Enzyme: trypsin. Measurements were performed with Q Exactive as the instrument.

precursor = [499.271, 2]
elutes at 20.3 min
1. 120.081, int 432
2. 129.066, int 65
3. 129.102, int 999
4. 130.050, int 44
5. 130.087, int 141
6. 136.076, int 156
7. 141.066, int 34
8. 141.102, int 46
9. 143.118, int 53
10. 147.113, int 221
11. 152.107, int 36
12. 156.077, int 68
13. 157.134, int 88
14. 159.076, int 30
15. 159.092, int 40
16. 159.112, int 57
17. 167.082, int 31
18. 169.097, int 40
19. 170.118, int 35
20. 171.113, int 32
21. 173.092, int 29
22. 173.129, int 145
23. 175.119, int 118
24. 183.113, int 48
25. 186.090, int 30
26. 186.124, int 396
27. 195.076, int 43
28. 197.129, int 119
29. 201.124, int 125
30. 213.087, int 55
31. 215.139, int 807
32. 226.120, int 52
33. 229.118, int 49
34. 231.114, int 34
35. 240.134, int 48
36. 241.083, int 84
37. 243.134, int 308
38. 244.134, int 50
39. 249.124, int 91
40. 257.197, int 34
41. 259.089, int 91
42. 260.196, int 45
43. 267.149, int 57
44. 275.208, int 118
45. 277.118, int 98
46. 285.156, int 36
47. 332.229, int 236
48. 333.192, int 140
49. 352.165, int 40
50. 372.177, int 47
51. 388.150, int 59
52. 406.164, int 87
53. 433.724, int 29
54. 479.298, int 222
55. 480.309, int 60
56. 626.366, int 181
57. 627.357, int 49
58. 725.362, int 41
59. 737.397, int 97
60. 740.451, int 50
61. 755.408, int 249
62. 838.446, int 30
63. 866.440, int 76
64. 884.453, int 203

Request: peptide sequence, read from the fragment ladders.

Precursor m/z = 499.271, charge = 2+, neutral mass = 996.527 Da.

From the C-terminus, the y series, with water plus one proton (19.018) as its origin:
y1 147.113: +128.095 = K
y2 275.208: +128.095 = K
y3 332.229: +57.021 = G
y4 479.298: +147.069 = F
y5 626.366: +147.068 = F
y6 755.408: +129.042 = E
y7 884.453: +129.045 = E
MH+ exceeds the last y ion by 113.08, corresponding to L/I

b ions, from the N-terminus, starting at a proton (1.007):
b2 243.134: +242.127 = possibly E + L/I, or K + N (order not shown)
b3 372.177: +129.043 = E

The matched peptide reads LEEFFGKK and has a calculated mass of 996.528 Da. The mass differences alone cannot distinguish L from I.

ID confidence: 0.99
Explained peaks: imm(F) 120.081 | y1-H2O 129.102 | y1-NH3 130.087 | y1 147.113 | int. GK 186.124 | a2 215.139 | b2 243.134 | int. EF-CO 249.124 | y2-H2O 257.197 | y2 275.208 | int. EF 277.118 | y3 332.229 | int. FGK 333.192 | int. FFG 352.165 | b3 372.177 | int. EEF-H2O 388.150 | int. EEF 406.164 | y7-H2O(2+) 433.724 | y4 479.298 | y5 626.366 | y6-H2O 737.397 | y6 755.408 | y7-H2O 866.440 | y7 884.453